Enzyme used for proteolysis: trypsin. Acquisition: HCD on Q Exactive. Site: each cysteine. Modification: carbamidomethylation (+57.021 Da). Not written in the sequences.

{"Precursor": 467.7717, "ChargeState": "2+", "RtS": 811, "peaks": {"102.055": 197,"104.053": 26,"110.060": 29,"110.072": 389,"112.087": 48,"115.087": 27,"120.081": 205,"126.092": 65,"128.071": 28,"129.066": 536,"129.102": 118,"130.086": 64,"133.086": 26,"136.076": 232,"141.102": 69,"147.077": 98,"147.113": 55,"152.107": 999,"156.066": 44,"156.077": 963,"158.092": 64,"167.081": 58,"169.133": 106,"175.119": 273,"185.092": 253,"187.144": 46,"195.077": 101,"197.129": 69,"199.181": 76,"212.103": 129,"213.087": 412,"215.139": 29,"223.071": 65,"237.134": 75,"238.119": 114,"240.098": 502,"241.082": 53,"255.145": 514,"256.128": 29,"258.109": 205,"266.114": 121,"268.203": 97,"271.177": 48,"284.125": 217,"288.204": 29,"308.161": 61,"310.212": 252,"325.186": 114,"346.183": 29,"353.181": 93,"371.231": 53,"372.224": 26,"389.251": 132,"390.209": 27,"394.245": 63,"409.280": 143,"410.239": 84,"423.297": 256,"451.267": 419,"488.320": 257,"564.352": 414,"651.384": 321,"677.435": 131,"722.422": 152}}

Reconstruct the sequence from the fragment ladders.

The 2+ precursor at m/z 467.7717 corresponds to a neutral mass of 933.529 Da.

y ladder as read from the C-terminus, with water plus a proton (19.018) as the base:
y1 156.077: +137.059 = H
y2 255.145: +99.068 = V
y ion 451.267: +196.122 = perhaps P + V (order unknown)
y ion 564.352: +113.085 = L/I
y ion 677.435: +113.083 = L/I
The last y ion falls 257.10 short of MH+, which corresponds to perhaps A + W, or C(+57.02) + P, or E + Q (order unknown)

So far the sequence reads (257.10 Da)LL(196.122 Da)VH, with masses in place of the unread parts. L = Leu or Ile.

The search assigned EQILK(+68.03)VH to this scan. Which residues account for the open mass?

The gap of 257.10 is EQ, calculated 257.101.
The gap of 196.122 is K(+68.03), calculated 196.121.
Calculated mass 933.528 Da; observed 933.529 Da.

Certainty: 0.90
Ion assignments:
102.06  a1
110.07  Imm-H
156.08  y1
237.13  y2-H2O
240.10  b2-H2O
241.08  b2-NH3
255.15  y2
258.11  b2
353.18  b3-H2O
409.28  internal-LK(+68.03)V
423.30  internal-ILK(+68.03)
451.27  y3
564.35  y4
677.44  y5